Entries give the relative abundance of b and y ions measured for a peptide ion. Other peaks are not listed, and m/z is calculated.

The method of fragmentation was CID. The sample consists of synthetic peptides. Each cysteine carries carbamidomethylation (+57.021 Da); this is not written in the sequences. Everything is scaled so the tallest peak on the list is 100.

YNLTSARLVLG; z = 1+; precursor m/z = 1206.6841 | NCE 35
391.198 2 b3
492.245 7 b4
557.377 7 y5
579.277 2 b5
628.414 14 y6
650.314 7 b6
715.446 7 y7
806.416 83 b7
816.494 9 y8
919.500 16 b8
929.578 26 y9
1018.568 41 b9
1043.621 11 y10
1131.652 100 b10

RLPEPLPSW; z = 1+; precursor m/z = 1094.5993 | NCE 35
367.245 2 b3
389.182 30 y3
496.288 100 b4
502.266 3 y4
593.341 4 b5
599.319 29 y5
706.425 22 b6
728.361 1 y6
803.477 4 b7
825.414 40 y7
890.509 39 b8
938.498 20 y8

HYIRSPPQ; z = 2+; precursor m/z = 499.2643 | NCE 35
244.129 8 y2
301.130 62 b2
341.182 18 y3
377.703 8 b6^2+
414.214 4 b3
426.230 22 b7^2+
428.214 7 y4
430.735 3 y7^2+
570.315 9 b4
584.315 14 y5
657.347 12 b5
697.399 100 y6
754.399 2 b6
860.462 50 y7